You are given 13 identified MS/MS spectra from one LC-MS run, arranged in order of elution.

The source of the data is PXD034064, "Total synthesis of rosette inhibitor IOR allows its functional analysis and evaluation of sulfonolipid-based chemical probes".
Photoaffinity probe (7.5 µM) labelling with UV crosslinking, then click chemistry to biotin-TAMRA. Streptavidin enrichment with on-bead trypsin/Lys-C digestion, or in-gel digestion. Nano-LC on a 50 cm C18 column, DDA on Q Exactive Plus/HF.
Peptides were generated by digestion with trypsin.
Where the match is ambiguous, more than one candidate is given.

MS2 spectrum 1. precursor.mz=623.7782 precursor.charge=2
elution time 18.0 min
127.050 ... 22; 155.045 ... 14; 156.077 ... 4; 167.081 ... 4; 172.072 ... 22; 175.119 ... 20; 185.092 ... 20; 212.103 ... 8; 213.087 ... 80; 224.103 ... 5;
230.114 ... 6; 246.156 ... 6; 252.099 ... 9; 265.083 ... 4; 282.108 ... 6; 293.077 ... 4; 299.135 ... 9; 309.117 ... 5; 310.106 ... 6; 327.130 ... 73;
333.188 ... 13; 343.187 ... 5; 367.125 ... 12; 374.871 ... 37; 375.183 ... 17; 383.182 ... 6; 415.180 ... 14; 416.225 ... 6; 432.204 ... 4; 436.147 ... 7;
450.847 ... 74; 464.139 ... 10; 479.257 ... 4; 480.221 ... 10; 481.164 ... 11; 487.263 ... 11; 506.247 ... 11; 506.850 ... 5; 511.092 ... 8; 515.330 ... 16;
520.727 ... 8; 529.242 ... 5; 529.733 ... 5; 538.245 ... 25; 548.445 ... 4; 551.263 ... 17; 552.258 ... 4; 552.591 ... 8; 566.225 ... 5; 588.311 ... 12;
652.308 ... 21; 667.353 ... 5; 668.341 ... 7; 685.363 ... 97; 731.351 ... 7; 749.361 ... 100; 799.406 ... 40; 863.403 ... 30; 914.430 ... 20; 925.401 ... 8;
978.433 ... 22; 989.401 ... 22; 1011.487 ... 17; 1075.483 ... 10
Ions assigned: 155.045 (b2-17); 172.072 (b2); 175.119 (y1); 246.156 (y2); 252.099 (b3-17); 327.130 (internal NPD); 333.188 (y3); 343.187 (y7-64^2); 367.125 (b4-17); 375.183 (y7^2); 416.225 (y4-64); 432.204 (y8^2); 480.221 (y4); 481.164 (b5-17); 487.263 (y5-64); 506.247 (y10-64^2); 529.242 (y10-18^2); 529.733 (y10-17^2); 538.245 (y10^2); 551.263 (y5); 588.311 (y6-64); 652.308 (y6); 685.363 (y7-64); 731.351 (y7-18); 749.361 (y7); 799.406 (y8-64); 863.403 (y8); 914.430 (y9-64); 978.433 (y9); 1011.487 (y10-64); 1075.483 (y10)
Call: GNPDNPTAM(+15.99)SAR, probability 0.99
Modifications: oxidation on M9
Explained intensity: 61%
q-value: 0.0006
Organism: Salpingoeca rosetta

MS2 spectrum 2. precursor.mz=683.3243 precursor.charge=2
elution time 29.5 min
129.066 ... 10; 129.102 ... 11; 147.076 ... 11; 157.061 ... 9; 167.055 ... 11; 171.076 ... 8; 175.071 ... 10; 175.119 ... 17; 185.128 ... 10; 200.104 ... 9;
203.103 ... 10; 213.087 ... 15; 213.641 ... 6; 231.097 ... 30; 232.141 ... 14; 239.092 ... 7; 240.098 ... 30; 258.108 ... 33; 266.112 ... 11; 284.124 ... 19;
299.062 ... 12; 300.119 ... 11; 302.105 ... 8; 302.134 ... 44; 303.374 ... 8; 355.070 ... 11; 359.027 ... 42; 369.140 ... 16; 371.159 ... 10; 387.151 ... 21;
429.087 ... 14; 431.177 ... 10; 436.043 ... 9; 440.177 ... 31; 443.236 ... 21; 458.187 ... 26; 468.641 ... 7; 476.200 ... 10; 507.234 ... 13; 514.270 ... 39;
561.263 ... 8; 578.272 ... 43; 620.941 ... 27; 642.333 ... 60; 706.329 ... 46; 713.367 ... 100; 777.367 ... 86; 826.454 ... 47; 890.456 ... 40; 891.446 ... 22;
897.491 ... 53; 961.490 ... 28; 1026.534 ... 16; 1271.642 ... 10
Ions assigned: 147.076 (a2); 157.061 (b2-18); 175.071 (b2); 175.119 (y1); 232.141 (y2); 258.108 (b3-18); 284.124 (internal TEA-18); 302.134 (internal TEA); 387.151 (b4-18); 443.236 (y4-64); 458.187 (b5-18); 476.200 (b5); 507.234 (y4); 514.270 (y5-64); 578.272 (y5); 642.333 (y6-64); 706.329 (y6); 713.367 (y7-64); 777.367 (y7); 826.454 (y8-64); 890.456 (y8); 897.491 (y9-64); 961.490 (y9); 1026.534 (y10-64)
Call: SSTEALAQAM(+15.99)QGR, probability 0.99
Modifications: oxidation on M10
Explained intensity: 66%
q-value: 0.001
Organism: Salpingoeca rosetta

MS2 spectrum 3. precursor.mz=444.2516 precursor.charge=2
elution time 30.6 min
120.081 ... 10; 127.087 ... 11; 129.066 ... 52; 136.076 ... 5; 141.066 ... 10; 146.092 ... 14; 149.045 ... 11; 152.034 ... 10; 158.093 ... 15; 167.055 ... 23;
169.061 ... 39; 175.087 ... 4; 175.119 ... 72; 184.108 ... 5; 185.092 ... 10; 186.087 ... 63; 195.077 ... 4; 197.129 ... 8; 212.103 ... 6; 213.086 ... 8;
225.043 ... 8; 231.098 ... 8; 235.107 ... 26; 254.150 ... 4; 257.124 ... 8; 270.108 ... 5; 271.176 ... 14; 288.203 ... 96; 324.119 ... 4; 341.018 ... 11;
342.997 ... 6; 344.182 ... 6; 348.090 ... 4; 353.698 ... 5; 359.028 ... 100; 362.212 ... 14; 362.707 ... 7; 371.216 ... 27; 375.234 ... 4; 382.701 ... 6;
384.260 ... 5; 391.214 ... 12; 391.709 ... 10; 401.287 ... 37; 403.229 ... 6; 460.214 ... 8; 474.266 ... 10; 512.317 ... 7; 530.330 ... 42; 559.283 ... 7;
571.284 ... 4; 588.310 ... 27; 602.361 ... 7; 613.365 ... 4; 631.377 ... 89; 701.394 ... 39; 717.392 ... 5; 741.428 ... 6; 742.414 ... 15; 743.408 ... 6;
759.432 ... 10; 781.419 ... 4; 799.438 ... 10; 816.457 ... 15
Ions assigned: 129.066 (b2); 158.093 (y1-17); 175.119 (y1); 186.087 (internal GQ); 213.086 (internal TE-18); 231.098 (internal TE); 257.124 (b3); 271.176 (y2-17); 288.203 (y2); 344.182 (internal TEL); 371.216 (y6-18^2); 384.260 (y3-17); 401.287 (y3); 512.317 (y4-18); 530.330 (y4); 613.365 (y5-18); 631.377 (y5); 741.428 (y6-18); 742.414 (y6-17); 759.432 (y6); 799.438 (y7-17); 816.457 (y7)
Call: AGQTELLR, probability 0.99
Modifications: none
Explained intensity: 54%
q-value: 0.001
Organism: Salpingoeca rosetta

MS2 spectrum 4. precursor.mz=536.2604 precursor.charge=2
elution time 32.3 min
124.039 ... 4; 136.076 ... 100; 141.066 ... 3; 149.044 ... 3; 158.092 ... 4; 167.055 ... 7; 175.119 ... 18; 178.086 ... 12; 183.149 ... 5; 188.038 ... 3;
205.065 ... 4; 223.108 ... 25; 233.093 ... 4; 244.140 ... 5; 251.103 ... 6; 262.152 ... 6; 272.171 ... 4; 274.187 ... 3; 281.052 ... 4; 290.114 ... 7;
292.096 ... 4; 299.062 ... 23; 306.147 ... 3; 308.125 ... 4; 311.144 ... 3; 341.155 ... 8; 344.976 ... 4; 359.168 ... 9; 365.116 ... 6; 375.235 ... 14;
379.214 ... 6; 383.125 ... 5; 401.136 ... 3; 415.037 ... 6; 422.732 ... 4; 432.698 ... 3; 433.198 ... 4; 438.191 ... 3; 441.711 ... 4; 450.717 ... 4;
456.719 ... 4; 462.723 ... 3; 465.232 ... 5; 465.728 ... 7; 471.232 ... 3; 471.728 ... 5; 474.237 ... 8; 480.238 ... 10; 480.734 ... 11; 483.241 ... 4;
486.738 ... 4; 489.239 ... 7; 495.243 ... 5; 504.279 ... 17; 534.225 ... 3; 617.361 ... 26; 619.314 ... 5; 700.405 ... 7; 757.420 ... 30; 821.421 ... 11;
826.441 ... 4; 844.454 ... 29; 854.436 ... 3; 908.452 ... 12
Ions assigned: 136.076 (imm Y); 158.092 (y1-17); 175.119 (y1); 205.065 (internal GM(+15.99)); 223.108 (a2); 233.093 (b2-18); 251.103 (b2); 274.187 (y2); 290.114 (b3-18); 292.096 (internal SGM(+15.99)); 308.125 (b3); 375.235 (y3); 504.279 (y4); 617.361 (y5); 700.405 (y6-64); 757.420 (y7-64); 821.421 (y7); 844.454 (y8-64); 908.452 (y8)
Call: YSGM(+15.99)LETVR, probability 0.99
Modifications: oxidation on M4
Explained intensity: 57%
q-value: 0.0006
Organism: Salpingoeca rosetta

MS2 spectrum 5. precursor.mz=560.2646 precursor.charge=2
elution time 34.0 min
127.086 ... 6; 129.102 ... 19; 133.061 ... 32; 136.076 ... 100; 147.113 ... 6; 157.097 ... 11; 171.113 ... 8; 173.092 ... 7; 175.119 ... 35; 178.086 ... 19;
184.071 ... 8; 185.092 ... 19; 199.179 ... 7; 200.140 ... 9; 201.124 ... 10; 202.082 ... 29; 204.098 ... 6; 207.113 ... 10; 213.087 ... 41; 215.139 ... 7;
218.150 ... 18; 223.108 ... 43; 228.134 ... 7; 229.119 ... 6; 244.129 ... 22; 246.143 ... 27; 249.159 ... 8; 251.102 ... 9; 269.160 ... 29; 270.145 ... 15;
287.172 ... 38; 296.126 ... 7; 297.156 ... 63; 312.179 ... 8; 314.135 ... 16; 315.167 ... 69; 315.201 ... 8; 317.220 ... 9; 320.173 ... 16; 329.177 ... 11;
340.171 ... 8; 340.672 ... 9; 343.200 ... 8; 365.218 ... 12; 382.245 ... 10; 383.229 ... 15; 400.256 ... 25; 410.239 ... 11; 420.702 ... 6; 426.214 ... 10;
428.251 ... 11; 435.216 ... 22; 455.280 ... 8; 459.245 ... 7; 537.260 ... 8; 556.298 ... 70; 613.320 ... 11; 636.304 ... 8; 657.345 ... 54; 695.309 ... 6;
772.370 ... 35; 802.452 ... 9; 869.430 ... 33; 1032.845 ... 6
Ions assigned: 136.076 (imm Y); 175.119 (y1); 223.108 (a2); 251.102 (b2); 296.126 (internal PDT-18); 312.179 (y2); 314.135 (internal PDT); 320.173 (y5-18^2); 329.177 (y5^2); 426.214 (y7-18^2); 435.216 (y7^2); 459.245 (y3); 556.298 (y4); 657.345 (y5); 695.309 (internal PDTPFH); 772.370 (y6); 869.430 (y7)
Call: YSPDTPFHR, probability 0.99
Modifications: none
Explained intensity: 40%
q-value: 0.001
Organism: Salpingoeca rosetta

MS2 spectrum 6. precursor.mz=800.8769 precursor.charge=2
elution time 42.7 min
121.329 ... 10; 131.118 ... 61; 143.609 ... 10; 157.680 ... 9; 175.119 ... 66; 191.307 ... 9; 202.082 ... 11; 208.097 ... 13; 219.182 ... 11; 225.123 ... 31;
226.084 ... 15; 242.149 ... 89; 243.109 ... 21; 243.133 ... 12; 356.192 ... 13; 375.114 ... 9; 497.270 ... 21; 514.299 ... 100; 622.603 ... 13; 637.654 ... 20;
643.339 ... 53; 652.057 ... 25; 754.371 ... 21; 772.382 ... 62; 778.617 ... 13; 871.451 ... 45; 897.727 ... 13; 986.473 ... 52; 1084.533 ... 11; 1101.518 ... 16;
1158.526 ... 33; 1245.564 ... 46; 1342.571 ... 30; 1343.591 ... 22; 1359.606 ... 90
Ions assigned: 175.119 (y1); 202.082 (internal NS); 225.123 (b2-17); 242.149 (b2); 243.109 (internal QN); 243.133 (internal LE); 356.192 (b3); 375.114 (internal SGDD); 497.270 (y4-17); 514.299 (y4); 643.339 (y5); 754.371 (y6-18); 772.382 (y6); 871.451 (y7); 986.473 (y8); 1158.526 (y10); 1245.564 (y11); 1342.571 (y12-17); 1359.606 (y12)
Call: IQNSGDDVEEPLER, probability 0.99
Modifications: none
Explained intensity: 75%
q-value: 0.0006
Organism: Salpingoeca rosetta

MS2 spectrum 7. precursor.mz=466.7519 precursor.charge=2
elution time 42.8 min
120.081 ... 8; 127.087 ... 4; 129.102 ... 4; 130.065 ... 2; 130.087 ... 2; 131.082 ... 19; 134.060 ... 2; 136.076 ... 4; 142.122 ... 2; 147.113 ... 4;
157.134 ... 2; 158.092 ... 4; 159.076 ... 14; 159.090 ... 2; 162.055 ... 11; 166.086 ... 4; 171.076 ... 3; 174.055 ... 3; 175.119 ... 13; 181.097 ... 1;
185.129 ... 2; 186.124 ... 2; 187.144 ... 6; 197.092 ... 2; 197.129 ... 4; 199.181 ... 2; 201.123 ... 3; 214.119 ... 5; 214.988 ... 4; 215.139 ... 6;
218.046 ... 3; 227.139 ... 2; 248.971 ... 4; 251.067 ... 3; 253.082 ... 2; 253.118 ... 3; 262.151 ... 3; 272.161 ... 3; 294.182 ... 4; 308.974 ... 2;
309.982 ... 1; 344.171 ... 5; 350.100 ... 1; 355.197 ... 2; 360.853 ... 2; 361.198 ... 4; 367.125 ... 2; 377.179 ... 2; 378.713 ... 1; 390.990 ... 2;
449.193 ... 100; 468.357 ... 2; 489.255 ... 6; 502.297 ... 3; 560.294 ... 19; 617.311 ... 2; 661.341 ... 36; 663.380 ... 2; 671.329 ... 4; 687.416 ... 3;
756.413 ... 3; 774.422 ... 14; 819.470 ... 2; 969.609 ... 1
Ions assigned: 131.082 (a2); 158.092 (y1-17); 159.076 (b2); 159.090 (imm W); 175.119 (y1); 272.161 (b3); 344.171 (y2-17); 355.197 (b4-18); 361.198 (y2); 378.713 (y6-18^2); 489.255 (y3); 560.294 (y4); 661.341 (y5); 756.413 (y6-18); 774.422 (y6)
Call: SALTAQWR, probability 0.99
Modifications: none
Explained intensity: 37%
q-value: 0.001
Organism: Salpingoeca rosetta

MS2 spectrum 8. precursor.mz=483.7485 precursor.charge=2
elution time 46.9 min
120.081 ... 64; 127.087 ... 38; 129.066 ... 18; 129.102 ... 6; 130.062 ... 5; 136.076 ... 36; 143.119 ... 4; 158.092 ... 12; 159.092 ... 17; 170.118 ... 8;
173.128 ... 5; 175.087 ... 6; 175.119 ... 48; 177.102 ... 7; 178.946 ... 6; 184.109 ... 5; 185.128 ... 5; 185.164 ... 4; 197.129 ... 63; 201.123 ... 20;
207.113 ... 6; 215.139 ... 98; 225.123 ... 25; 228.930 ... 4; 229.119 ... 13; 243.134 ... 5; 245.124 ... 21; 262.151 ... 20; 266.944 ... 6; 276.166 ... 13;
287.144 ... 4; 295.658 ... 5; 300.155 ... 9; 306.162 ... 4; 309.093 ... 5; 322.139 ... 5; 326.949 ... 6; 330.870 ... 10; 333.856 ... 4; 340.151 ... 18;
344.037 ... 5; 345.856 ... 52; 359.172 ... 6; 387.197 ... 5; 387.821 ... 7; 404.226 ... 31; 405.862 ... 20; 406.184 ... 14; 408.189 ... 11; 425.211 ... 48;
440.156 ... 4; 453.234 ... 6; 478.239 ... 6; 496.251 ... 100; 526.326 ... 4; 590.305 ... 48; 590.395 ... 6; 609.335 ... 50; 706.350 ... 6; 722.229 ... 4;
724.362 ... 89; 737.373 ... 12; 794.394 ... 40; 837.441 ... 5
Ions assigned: 136.076 (imm Y); 158.092 (y1-17); 175.119 (y1); 185.128 (internal LA); 201.123 (internal ID-28); 215.139 (a2); 225.123 (b2-18); 229.119 (internal ID); 243.134 (b2); 245.124 (y2-17); 262.151 (y2); 300.155 (internal DLA); 322.139 (internal AYS); 340.151 (b3-18); 408.189 (y3-17); 425.211 (y3); 453.234 (b4-18); 478.239 (y4-18); 496.251 (y4); 609.335 (y5); 706.350 (y6-18); 724.362 (y6); 837.441 (y7)
Call: EIDLAYSR, probability 0.99
Modifications: none
Explained intensity: 53%
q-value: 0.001
Organism: Salpingoeca rosetta

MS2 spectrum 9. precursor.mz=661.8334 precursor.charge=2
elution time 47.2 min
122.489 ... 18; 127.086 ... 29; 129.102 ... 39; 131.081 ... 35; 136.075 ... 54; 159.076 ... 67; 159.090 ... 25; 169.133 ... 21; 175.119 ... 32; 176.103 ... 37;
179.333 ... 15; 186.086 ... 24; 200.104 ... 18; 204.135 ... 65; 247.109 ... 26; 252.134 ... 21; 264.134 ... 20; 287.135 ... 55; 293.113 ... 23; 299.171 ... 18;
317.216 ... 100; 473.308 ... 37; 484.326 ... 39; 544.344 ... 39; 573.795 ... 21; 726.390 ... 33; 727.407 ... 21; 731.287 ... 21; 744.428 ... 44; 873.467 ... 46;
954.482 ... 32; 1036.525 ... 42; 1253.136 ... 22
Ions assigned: 129.102 (y1-18); 131.081 (a2); 136.075 (imm Y); 159.076 (b2); 186.086 (internal GQ); 200.104 (internal AAG); 204.135 (y2); 287.135 (b3); 293.113 (internal YE); 299.171 (internal AAGV); 317.216 (y3); 473.308 (y5); 544.344 (y6); 573.795 (y11-18^2); 727.407 (y8-17); 744.428 (y8); 873.467 (y9); 1036.525 (y10)
Call: TGQYEEAAGVLGK, probability 0.99
Modifications: none
Explained intensity: 66%
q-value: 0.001
Organism: Salpingoeca rosetta

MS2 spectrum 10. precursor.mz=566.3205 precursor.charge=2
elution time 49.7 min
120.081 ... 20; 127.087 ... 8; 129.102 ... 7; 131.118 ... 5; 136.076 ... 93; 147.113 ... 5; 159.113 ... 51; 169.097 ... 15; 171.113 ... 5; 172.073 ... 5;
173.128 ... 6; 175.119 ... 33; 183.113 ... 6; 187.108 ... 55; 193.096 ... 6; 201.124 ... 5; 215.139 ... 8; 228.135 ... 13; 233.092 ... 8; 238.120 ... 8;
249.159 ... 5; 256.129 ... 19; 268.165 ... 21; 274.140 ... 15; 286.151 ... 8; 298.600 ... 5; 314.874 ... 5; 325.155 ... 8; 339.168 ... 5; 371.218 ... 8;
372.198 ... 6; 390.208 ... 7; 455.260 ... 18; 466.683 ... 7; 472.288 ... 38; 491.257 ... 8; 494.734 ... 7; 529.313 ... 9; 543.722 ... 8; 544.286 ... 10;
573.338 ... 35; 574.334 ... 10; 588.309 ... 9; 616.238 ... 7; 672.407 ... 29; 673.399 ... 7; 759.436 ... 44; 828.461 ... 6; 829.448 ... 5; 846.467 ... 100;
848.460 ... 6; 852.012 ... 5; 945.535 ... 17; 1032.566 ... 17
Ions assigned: 159.113 (a2); 169.097 (b2-18); 173.128 (internal VT-28); 175.119 (y1); 183.113 (internal VT-18); 187.108 (b2); 201.124 (internal VT); 256.129 (internal SVS-18); 268.165 (b3-18); 274.140 (internal SVS); 371.218 (y7-18^2); 455.260 (y4-17); 472.288 (y4); 573.338 (y5); 672.407 (y6); 759.436 (y7); 828.461 (y8-18); 829.448 (y8-17); 846.467 (y8); 945.535 (y9); 1032.566 (y10)
Call: VSVSSVTPSLR, probability 0.99
Modifications: none
Explained intensity: 62%
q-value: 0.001
Organism: Salpingoeca rosetta

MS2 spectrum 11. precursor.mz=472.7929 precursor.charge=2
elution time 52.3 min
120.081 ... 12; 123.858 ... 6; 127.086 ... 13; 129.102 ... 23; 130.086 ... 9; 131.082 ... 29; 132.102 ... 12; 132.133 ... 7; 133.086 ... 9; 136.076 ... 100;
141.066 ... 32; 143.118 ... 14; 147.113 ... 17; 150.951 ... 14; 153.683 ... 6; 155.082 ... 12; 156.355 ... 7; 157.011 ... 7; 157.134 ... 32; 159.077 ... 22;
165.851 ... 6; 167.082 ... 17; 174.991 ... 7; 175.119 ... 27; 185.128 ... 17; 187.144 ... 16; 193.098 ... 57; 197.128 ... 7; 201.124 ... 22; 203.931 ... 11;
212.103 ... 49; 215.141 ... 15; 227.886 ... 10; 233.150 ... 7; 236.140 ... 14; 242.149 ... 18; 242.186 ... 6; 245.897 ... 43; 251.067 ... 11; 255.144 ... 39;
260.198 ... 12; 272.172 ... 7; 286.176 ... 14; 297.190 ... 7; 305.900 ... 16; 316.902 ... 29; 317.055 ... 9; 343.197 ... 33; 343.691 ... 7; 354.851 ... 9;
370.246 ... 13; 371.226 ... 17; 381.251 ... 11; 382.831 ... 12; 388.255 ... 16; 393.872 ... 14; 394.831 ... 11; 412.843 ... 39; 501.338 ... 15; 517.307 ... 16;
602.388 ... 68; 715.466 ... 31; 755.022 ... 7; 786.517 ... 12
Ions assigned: 129.102 (y1-18); 130.086 (y1-17); 131.082 (a2); 141.066 (b2-18); 147.113 (y1); 159.077 (b2); 212.103 (b3-18); 242.186 (y2-18); 260.198 (y2); 286.176 (internal TAI); 343.197 (b4); 370.246 (y3-18); 371.226 (y3-17); 388.255 (y3); 501.338 (y4); 602.388 (y5); 715.466 (y6); 786.517 (y7)
Call: GTAITLQLK, probability 0.99
Modifications: none
Explained intensity: 35%
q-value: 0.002

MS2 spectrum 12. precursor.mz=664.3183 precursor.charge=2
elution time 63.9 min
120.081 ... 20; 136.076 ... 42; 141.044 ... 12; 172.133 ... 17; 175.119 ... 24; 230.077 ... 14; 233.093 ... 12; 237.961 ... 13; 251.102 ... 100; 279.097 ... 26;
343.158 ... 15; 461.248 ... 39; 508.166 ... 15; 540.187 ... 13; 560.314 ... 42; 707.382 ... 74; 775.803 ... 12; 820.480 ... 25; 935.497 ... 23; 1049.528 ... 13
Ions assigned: 120.081 (imm F); 136.076 (imm Y); 175.119 (y1); 230.077 (internal ND); 251.102 (a2); 279.097 (b2); 343.158 (internal NDL); 461.248 (y4); 508.166 (b4); 560.314 (y5); 707.382 (y6); 935.497 (y8); 1049.528 (y9)
Call: DYNDLFVTNAR, probability 0.99
Modifications: none
Explained intensity: 81%
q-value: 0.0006
Organism: Salpingoeca rosetta

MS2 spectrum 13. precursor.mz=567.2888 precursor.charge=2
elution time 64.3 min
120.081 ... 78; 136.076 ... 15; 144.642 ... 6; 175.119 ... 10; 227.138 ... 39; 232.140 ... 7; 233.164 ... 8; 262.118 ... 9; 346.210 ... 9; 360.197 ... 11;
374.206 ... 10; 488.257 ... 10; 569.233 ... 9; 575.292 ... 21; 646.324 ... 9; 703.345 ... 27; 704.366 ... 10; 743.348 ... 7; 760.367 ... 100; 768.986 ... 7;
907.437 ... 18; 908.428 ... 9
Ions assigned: 120.081 (imm F); 175.119 (y1); 227.138 (b2); 232.140 (y2); 262.118 (internal FGG); 346.210 (a3); 360.197 (y4); 374.206 (b3); 488.257 (b5); 575.292 (y6); 646.324 (b7); 703.345 (y8); 743.348 (y9-17); 760.367 (y9); 907.437 (y10)
Call: (+42.01)-ALFGGASQGAGR, probability 0.99
Modifications: acetylation on the N-terminus
Explained intensity: 85%
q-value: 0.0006